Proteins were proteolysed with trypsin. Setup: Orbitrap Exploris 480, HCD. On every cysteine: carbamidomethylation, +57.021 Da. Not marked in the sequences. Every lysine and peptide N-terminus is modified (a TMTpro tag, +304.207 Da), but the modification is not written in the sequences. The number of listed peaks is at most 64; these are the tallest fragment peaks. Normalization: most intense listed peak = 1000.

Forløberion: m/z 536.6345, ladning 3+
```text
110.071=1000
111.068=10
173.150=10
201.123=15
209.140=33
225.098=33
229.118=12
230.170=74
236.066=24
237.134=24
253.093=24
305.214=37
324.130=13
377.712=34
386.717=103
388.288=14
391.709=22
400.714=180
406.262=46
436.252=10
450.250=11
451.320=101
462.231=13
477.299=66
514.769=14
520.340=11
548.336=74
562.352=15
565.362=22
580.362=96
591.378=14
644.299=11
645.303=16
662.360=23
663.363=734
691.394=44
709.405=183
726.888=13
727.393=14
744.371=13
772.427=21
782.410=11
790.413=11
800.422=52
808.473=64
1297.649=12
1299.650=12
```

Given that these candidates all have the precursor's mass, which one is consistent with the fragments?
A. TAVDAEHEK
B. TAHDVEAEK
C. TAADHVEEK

Candidate C: TAADHVEEK. The counts of b and y ions that match are 6 for A, 5 for B and 12 for C.

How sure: very high, 99%
Assigned peaks: 110.071 -> Imm-H; 201.123 -> internal-VE-CO; 209.140 -> internal-HV-CO; 225.098 -> internal-DH-CO; 229.118 -> internal-VE; 237.134 -> internal-HV; 253.093 -> internal-DH; 305.214 -> cleaved tag; 324.130 -> internal-ADH; 391.709 -> b5-H2O 2+; 400.714 -> b5 2+; 406.262 -> b1; 450.250 -> b6 2+; 451.320 -> y1; 477.299 -> b2; 514.769 -> b7 2+; 520.340 -> a3; 548.336 -> b3; 562.352 -> y2-H2O; 580.362 -> y2; 663.363 -> b4; 691.394 -> y3-H2O; 709.405 -> y3; 772.427 -> a5; 782.410 -> b5-H2O; 800.422 -> b5; 808.473 -> y4